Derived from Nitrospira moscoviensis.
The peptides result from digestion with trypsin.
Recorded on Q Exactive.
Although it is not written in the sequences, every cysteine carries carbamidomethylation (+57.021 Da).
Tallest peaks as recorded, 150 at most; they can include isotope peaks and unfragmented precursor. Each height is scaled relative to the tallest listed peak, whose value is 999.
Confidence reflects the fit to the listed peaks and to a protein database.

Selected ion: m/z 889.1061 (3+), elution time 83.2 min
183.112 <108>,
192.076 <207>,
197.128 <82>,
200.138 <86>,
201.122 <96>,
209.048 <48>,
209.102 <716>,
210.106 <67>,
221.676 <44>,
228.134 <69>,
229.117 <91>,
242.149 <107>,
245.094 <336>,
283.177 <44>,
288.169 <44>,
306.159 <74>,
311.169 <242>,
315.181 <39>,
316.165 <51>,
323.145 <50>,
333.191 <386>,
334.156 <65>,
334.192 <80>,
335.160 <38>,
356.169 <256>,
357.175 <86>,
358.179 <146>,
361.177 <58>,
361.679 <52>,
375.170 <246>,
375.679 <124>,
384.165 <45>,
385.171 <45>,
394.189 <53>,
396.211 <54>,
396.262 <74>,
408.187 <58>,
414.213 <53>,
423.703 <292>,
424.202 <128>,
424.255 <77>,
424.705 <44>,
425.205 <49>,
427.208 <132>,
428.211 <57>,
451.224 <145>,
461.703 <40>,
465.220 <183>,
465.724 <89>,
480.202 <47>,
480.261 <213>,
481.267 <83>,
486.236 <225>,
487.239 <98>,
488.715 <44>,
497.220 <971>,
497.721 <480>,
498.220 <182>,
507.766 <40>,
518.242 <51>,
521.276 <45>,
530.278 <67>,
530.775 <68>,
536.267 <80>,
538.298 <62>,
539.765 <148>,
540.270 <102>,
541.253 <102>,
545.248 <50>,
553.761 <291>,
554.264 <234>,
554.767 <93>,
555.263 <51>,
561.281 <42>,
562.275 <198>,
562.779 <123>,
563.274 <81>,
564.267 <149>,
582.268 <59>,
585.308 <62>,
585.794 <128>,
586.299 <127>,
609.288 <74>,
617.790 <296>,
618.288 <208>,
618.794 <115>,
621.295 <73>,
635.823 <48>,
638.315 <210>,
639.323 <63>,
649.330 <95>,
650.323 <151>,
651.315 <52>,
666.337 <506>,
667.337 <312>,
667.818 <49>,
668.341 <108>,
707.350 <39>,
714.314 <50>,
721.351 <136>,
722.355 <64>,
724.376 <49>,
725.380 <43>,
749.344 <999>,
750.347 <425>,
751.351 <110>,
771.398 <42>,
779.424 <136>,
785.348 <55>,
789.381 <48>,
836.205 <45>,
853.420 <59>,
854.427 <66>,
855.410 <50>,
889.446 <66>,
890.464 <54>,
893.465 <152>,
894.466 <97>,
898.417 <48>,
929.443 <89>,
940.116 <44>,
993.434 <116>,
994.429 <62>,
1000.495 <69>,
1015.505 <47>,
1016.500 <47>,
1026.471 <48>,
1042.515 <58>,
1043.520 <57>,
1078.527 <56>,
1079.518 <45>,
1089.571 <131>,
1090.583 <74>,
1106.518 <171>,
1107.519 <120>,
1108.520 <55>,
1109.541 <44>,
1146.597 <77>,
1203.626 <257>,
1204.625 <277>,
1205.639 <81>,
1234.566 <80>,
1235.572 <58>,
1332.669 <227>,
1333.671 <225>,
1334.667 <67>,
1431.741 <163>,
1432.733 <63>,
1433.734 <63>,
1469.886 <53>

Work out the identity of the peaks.
m/z 333.191: y2
m/z 480.261: y3
m/z 666.337: y4
m/z 779.424: y5
m/z 893.465: y6
m/z 1089.571: y8
m/z 1146.597: y9
m/z 1203.626: y10
m/z 1332.669: y11
m/z 1431.741: y12
m/z 209.102: b2
m/z 356.169: b3
m/z 427.208: b4
m/z 564.267: b5
m/z 621.295: b6
m/z 749.344: b7
m/z 423.703: b8++
m/z 993.434: b9
m/z 497.220: b9++
m/z 1106.518: b10
m/z 553.761: b10++
m/z 1234.566: b11
m/z 617.790: b11++
m/z 1000.495: b19++
m/z 315.181: y2-H2O
m/z 316.165: y2-NH3
m/z 771.398: y13-H2O++
m/z 1042.515: y18-H2O++
m/z 545.248: b10-NH3++
m/z 536.267: a5
m/z 721.351: a7
m/z 1078.527: a10
m/z 197.128: internal-PV
m/z 200.138: internal-QV-CO
m/z 201.122: internal-VE-CO
m/z 228.134: internal-QV
m/z 229.117: internal-VE
m/z 242.149: internal-LQ
m/z 245.094: internal-PM(ox)
m/z 306.159: internal-WF-CO
m/z 311.169: internal-PVN
m/z 323.145: internal-HGQ
m/z 334.156: internal-WF
m/z 357.175: internal-QVE
m/z 358.179: internal-PM(ox)L
m/z 414.213: internal-NIW
m/z 424.255: internal-PVNI
m/z 486.236: internal-QPM(ox)L
m/z 561.281: internal-NIWF
m/z 585.308: internal-PM(ox)LQV
m/z 210.106: b2 M+1
m/z 334.192: y2 M+1
m/z 424.202: b8++ M+1
m/z 424.705: b8++ M+2
m/z 428.211: b4 M+1
m/z 481.267: y3 M+1
m/z 487.239: internal-QPM(ox)L M+1
m/z 497.721: b9++ M+1
m/z 498.220: b9++ M+2
m/z 554.264: b10++ M+1
m/z 554.767: b10++ M+2
m/z 618.288: b11++ M+1
m/z 618.794: b11++ M+2
m/z 667.337: y4 M+1
m/z 668.341: y4 M+2
m/z 722.355: a7 M+1
m/z 750.347: b7 M+1
m/z 751.351: b7 M+2
m/z 894.466: y6 M+1
m/z 994.429: b9 M+1
m/z 1090.583: y8 M+1
m/z 1107.519: b10 M+1
m/z 1108.520: b10 M+2
m/z 1204.625: y10 M+1
m/z 1205.639: y10 M+2
m/z 1235.572: b11 M+1
m/z 1333.671: y11 M+1
m/z 1334.667: y11 M+2
m/z 1432.733: y12 M+1
m/z 1433.734: y12 M+2

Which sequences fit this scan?
AHFAHGQPM(ox)LQVEGGPVNIWFWK
Certainty: 99%
Alternatives: none

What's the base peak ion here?
m/z 749.344 is assigned as b7, that is, the first 7 residues (AHFAHGQ), charge 1+.

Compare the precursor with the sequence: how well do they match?
m/z (calc) = 889.1093; error = -3.6 ppm.